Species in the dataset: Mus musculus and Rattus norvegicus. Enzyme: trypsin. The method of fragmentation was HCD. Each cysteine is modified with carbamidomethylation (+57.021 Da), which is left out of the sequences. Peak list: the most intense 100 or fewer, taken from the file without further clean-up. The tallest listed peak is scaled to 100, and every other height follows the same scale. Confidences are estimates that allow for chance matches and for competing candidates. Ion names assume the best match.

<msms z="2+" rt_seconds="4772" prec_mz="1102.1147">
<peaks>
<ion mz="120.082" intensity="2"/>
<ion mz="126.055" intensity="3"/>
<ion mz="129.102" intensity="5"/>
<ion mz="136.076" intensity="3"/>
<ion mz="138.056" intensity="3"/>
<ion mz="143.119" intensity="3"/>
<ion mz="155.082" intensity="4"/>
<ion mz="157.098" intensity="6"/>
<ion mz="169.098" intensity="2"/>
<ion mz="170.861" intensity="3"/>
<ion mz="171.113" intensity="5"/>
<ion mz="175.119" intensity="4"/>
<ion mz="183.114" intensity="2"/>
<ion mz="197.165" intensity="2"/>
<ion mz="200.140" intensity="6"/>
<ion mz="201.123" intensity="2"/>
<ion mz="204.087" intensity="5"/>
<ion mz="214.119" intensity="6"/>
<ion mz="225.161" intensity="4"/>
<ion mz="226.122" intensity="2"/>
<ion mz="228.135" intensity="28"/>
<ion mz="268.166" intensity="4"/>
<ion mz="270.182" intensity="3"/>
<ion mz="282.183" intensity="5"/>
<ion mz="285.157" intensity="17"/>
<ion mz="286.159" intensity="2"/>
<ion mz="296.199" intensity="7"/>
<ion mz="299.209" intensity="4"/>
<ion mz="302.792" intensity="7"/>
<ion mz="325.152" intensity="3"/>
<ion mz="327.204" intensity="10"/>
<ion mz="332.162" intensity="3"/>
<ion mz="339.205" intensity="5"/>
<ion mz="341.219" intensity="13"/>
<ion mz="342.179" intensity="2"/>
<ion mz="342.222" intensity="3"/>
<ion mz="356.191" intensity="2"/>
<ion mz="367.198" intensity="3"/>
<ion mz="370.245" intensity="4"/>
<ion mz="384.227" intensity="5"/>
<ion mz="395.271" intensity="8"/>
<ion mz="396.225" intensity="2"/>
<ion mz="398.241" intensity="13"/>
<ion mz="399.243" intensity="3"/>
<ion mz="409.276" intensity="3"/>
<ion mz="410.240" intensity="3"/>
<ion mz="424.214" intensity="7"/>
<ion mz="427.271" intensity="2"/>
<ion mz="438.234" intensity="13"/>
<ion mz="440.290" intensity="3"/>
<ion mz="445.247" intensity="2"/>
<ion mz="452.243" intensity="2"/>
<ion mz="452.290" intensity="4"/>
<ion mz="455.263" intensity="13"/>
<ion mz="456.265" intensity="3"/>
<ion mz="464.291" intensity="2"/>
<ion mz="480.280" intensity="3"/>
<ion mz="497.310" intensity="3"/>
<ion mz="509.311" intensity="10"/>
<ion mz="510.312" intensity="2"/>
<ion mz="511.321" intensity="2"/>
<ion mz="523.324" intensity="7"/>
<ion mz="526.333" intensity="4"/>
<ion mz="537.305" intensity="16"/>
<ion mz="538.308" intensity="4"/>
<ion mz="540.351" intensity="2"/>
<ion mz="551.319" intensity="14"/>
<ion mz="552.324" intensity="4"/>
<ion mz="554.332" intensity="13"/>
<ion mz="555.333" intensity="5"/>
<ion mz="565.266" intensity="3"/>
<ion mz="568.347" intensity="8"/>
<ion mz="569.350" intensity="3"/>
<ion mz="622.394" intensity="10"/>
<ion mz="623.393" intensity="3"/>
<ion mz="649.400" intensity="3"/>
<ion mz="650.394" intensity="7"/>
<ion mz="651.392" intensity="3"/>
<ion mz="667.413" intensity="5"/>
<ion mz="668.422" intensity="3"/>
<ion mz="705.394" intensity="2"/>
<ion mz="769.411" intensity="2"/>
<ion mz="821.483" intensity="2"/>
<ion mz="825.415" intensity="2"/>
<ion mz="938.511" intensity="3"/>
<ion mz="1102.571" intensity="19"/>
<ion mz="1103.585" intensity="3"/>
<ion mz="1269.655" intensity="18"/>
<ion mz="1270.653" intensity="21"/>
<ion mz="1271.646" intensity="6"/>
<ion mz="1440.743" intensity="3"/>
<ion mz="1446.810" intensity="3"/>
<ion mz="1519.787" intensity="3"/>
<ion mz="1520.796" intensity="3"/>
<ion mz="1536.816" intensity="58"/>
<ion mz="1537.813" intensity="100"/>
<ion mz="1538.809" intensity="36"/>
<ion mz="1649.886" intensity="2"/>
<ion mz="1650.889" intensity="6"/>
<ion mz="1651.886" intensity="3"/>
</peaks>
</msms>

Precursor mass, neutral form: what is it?
(m/z − 1.00728) × 2 = 2202.215 Da.

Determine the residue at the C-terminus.
Arginine, R.

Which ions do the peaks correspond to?
120.082 -> F immonium, 129.102 -> a2, 136.076 -> Y immonium, 157.098 -> b2, 175.119 -> y1, 200.140 -> a3, 228.135 -> b3, 268.166 -> int IPG, 270.182 -> int VAV, 282.183 -> int LPA, 285.157 -> int AVN, 286.159 -> int AVN isotope, 299.209 -> a4, 327.204 -> b4, 332.162 -> int PAY, 339.205 -> int GLPA, 341.219 -> int NLI, 342.222 -> int NLI isotope, 384.227 -> int VAVN, 398.241 -> int AVNL, 399.243 -> int AVNL isotope, 424.214 -> b5-NH3, 440.290 -> int VNLI, 445.247 -> int LPAY, 526.333 -> a6, 537.305 -> b6-NH3, 538.308 -> b6-NH3 isotope, 554.332 -> b6, 555.333 -> b6 isotope, 565.266 -> y4, 649.400 -> b7-H2O, 650.394 -> b7-NH3, 651.392 -> b7-NH3 isotope, 667.413 -> b7, 668.422 -> b7 isotope, 821.483 -> b9, 825.415 -> y6, 938.511 -> y7, 1269.655 -> y10, 1270.653 -> y10 isotope, 1271.646 -> y10 2nd isotope, 1519.787 -> y13-NH3, 1520.796 -> y13-NH3 isotope, 1536.816 -> y13, 1537.813 -> y13 isotope, 1538.809 -> y13 2nd isotope, 1649.886 -> y14

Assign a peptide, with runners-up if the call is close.
GVAVNLIPGLPAYILFMCVR
Conf.: 0.98

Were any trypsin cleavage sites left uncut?
None.

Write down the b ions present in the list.
b2, b3, b4, b6, b7 and b9.

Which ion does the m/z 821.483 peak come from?
The ion b9 accounts for m/z 821.483: the first 9 residues (GVAVNLIPG), charge 1+.